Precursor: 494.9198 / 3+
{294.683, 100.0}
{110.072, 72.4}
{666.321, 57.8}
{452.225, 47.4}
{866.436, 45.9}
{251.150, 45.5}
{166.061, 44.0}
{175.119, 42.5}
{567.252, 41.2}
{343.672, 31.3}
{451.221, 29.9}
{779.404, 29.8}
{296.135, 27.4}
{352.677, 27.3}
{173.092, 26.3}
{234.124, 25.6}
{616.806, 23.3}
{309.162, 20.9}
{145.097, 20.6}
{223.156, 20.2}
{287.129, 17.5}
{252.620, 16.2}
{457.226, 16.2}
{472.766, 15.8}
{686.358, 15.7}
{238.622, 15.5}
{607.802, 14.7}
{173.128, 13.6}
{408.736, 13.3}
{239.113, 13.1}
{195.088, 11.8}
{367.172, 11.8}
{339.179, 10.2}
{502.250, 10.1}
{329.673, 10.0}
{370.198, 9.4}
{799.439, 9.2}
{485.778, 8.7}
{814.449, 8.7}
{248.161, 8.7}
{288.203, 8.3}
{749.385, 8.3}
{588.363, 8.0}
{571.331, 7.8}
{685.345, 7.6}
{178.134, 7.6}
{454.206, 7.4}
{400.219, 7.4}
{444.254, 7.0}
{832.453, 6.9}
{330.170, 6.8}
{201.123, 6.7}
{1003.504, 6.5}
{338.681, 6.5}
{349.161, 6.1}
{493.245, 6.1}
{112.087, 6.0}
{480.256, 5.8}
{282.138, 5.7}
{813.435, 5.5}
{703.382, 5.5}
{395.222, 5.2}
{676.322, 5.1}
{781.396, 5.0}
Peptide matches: {"IHGATHSLVDYNR": 0.99}
Mass error: +0.0 ppm
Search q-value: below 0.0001
From protein: Aspartyl/glutamyl-tRNA(Asn/Gln) amidotransferase subunit B (gatB, Q0RDI4)
Protein positions: 157-169
Organism: Frankia alni
Residues whose order the peaks leave open: G3-T5, Y11-N12
Annotated peaks:
{294.683, 100.0} <?>
{110.072, 72.4} <immonium H>
{666.321, 57.8} <y5>
{452.225, 47.4} <y3>
{866.436, 45.9} <y7>
{251.150, 45.5} <b2>
{166.061, 44.0} <?>
{175.119, 42.5} <y1>
{567.252, 41.2} <y4>
{343.672, 31.3} <b7-H2O++>
{451.221, 29.9} <?>
{779.404, 29.8} <y6>
{296.135, 27.4} <?>
{352.677, 27.3} <b7++>
{173.092, 26.3} <int AT>
{234.124, 25.6} <?>
{616.806, 23.3} <y11++>
{309.162, 20.9} <b6++>
{145.097, 20.6} <int AT-CO>
{223.156, 20.2} <a2>
{287.129, 17.5} <?>
{252.620, 16.2} <?>
{457.226, 16.2} <y12+++>
{472.766, 15.8} <?>
{686.358, 15.7} <?>
{238.622, 15.5} <?>
{607.802, 14.7} <y11-H2O++>
{173.128, 13.6} <int SL-CO>
{408.736, 13.3} <?>
{239.113, 13.1} <int TH>
{195.088, 11.8} <int HG>
{367.172, 11.8} <int HGAT>
{339.179, 10.2} <?>
{502.250, 10.1} <y8++>
{329.673, 10.0} <?>
{370.198, 9.4} <?>
{799.439, 9.2} <?>
{485.778, 8.7} <?>
{814.449, 8.7} <?>
{248.161, 8.7} <?>
{288.203, 8.3} <?>
{749.385, 8.3} <?>
{588.363, 8.0} <?>
{571.331, 7.8} <?>
{685.345, 7.6} <?>
{178.134, 7.6} <?>
{454.206, 7.4} <?>
{400.219, 7.4} <?>
{444.254, 7.0} <?>
{832.453, 6.9} <?>
{330.170, 6.8} <?>
{201.123, 6.7} <int SL>
{1003.504, 6.5} <y8>
{338.681, 6.5} <?>
{349.161, 6.1} <?>
{493.245, 6.1} <y8-H2O++>
{112.087, 6.0} <immonium R-NH3>
{480.256, 5.8} <b5>
{282.138, 5.7} <?>
{813.435, 5.5} <?>
{703.382, 5.5} <?>
{395.222, 5.2} <?>
{676.322, 5.1} <y12-H2O++>
{781.396, 5.0} <?>

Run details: Species: Frankia alni ACN14a. Recorded for this sample: strain: ACN14a. Cleavage enzyme: trypsin. Instrument | Q Exactive.